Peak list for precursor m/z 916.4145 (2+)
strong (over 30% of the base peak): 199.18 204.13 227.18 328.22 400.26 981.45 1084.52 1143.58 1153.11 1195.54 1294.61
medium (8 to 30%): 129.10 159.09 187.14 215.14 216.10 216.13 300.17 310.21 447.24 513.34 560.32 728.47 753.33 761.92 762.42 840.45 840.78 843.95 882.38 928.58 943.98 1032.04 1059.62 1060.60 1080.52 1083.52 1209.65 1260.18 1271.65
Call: GTDTYVDVVEGMQFDR [90%]
Calculated mass: 1830.8094 Da | Precursor error: +2.7 ppm | Explained intensity: 17% | Source protein: Chaperonin GroEL (groEL, F0RCC5) | Neutral mass: 1830.814 Da | Order not shown by the fragments: G1-Y5, G11-R16
Ion assignments: 753.33 (y6) | 882.38 (y7) | 981.45 (y8) | 1080.52 (y9) | 1195.54 (y10) | 1294.61 (y11)
Probable second peptide in the scan: ILTLGGKPLHTFEDYMSISKLPVGK, 3+, precursor 915.51. Ions: 204.13 (y2) | 227.18 (b2) | 328.22 (b3) | 400.26 (y4) | 513.34 (y5) | 728.47 (y7) | 928.58 (y9) | 1059.62 (y10)

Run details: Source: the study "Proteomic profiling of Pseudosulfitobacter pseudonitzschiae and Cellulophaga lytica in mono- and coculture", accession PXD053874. The study covers Cellulophaga lytica and Pseudosulfitobacter pseudonitzschiae. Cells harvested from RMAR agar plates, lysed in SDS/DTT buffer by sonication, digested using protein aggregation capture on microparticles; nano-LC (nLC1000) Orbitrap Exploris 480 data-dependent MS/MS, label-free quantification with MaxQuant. Sample conditions: material: cells from agar colonies; medium: RMAR agar (1.2% agar). Protein cleavage by trypsin. MS2 spectra: HCD, acquired on Orbitrap Exploris 480.